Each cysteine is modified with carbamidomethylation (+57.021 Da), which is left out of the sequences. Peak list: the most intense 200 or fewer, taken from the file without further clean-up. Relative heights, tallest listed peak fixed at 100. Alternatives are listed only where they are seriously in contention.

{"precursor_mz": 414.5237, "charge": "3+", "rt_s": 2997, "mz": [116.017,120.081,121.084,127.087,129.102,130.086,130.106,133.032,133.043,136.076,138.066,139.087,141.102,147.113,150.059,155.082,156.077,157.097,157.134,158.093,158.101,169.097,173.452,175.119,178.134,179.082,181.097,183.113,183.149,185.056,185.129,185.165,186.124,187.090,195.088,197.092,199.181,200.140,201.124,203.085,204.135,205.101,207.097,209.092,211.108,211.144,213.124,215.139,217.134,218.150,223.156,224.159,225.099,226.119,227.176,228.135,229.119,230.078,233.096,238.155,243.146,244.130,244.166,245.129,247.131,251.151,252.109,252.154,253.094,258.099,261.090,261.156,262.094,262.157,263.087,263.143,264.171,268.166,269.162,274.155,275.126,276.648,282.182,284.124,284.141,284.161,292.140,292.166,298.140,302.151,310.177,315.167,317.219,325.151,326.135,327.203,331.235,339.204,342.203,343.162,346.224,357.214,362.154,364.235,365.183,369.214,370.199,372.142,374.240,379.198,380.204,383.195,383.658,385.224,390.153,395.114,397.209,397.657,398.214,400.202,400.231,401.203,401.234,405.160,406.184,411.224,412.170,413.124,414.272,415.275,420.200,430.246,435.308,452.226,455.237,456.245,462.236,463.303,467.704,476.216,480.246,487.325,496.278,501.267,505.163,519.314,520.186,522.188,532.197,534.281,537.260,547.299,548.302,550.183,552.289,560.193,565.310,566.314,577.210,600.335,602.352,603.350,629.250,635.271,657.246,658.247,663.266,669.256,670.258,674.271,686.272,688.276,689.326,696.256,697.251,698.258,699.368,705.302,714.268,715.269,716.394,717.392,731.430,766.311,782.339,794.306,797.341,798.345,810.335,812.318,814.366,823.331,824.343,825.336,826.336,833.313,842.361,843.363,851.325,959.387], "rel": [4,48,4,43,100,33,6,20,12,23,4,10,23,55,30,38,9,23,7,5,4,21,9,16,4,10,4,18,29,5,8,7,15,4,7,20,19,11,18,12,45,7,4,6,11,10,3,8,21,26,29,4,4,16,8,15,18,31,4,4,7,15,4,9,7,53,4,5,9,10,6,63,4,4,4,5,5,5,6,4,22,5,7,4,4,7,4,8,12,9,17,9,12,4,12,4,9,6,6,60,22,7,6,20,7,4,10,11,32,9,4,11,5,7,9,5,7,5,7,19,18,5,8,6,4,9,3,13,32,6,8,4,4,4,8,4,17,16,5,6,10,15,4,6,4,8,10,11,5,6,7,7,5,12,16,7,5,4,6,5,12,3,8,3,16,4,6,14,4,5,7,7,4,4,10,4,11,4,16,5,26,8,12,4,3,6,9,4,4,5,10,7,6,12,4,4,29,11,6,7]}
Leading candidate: none found

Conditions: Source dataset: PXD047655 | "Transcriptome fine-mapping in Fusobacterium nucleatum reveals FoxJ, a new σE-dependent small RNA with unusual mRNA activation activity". Species: Fusobacterium nucleatum subsp. nucleatum ATCC 23726. Experimental condition: strain: ATCC 23726; material: cells; genome: NZ_CP028109.1. For digestion, trypsin was used. Which instrument and fragmentation? Orbitrap Fusion and HCD.